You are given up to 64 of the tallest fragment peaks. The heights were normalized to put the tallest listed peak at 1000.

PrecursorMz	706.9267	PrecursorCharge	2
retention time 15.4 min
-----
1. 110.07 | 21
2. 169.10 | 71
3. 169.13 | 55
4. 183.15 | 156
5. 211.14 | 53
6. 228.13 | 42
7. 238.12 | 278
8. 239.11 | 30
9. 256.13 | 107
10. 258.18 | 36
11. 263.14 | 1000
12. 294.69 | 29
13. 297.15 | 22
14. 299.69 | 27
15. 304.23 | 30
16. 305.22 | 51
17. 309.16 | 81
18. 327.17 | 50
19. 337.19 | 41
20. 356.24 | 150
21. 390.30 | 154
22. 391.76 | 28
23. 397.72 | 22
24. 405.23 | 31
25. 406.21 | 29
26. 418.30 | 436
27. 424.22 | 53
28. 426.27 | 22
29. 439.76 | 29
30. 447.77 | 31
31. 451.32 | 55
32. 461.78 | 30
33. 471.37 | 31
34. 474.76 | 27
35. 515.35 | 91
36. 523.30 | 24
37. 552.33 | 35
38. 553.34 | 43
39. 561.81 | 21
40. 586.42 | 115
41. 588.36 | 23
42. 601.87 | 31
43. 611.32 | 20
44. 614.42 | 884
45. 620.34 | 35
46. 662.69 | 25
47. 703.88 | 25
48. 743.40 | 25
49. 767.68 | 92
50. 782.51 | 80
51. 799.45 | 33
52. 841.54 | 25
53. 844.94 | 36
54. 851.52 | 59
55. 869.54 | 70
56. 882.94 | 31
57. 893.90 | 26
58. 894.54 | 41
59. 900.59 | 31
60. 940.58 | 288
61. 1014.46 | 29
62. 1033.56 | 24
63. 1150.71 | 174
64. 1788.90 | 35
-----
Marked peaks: y2+ at 263.14, y8+ at 799.45, b1+ at 418.30, b2+ at 515.35, b3+ at 614.42, b5+ at 782.51, b6+ at 869.54, b7+ at 940.58, b9+ at 1150.71, b6-H2O+ at 851.52, a1+ at 390.30, a3+ at 586.42, int PA at 169.10, int PI-CO at 183.15, int PI at 211.14, int PAS-H2O at 238.12, int PAS at 256.13, int PASA at 327.17, int PASAP at 424.22, whole tag at 305.22
Match: (tmtpro)-LPVPASAPIPF (99%)
Modifications: a TMTpro tag on the N-terminus
Chemical formula: C63[13C]7H110N12[15N]2O16
Intensity explained: 73%
Backbone bonds with an ion: 7 of 10
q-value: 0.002
Protein: Choline transporter-like protein 1 (SLC44A1, Q8WWI5)
Peptide ends: one end was not made by the enzyme
Order taken from the database: P4-A5, P8-I9, P10-F11

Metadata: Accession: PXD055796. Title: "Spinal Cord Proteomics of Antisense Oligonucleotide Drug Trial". Species of origin: Homo sapiens. Sample conditions: run type: fraction series; material: spinal cord tissue; extract: high-pH reversed-phase peptide fraction; fraction: 23. Protease used: trypsin. Instrument = Orbitrap Astral; fragmentation = HCD.